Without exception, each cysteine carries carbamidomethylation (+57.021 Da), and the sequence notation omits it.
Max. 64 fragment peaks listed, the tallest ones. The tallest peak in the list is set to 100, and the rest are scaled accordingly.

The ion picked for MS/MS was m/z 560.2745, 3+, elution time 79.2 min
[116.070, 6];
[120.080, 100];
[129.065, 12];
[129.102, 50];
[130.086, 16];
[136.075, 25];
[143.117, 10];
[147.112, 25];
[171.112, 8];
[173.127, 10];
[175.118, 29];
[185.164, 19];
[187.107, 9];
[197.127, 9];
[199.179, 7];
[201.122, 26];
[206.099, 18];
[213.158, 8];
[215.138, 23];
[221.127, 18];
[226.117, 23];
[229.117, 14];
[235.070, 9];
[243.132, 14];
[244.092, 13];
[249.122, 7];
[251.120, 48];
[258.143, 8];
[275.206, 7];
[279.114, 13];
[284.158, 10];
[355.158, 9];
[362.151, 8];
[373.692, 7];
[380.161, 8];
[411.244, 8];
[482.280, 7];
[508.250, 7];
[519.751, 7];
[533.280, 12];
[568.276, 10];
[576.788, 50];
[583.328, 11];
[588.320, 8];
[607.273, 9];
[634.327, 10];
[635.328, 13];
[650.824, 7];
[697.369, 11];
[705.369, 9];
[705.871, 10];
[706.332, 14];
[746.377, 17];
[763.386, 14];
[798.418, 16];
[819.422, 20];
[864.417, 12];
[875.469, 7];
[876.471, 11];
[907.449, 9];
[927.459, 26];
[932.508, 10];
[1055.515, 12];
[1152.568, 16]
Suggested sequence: MFTFPQETNTAHVR
Posterior probability: 0.99
Modifications: none
Mass error: +5.0 ppm
Matched intensity: 39%
Observed mass: 1677.802 Da
Order not shown by the fragments: M1-F2, H12-V13
Fragment annotation:
m/z 120.080: immonium F
m/z 576.788: y10++
m/z 251.120: a2
m/z 175.118: y1
m/z 927.459: y8
m/z 1152.568: y10
m/z 798.418: y7
m/z 279.114: b2
m/z 1055.515: y9
m/z 583.328: y5
m/z 697.369: y6
m/z 568.276: y10-NH3++
m/z 355.158: internal PQE
m/z 362.151: b3-H2O
m/z 411.244: y3
m/z 380.161: b3
m/z 519.751: y9-NH3++
m/z 482.280: y4

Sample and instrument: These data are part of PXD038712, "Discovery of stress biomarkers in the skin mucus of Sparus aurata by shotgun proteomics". Organism: Sparus aurata. Experimental condition: material: skin mucus; treatment: hypoxia. Enzymatic digestion was performed using trypsin. Instrument for these spectra: Q Exactive.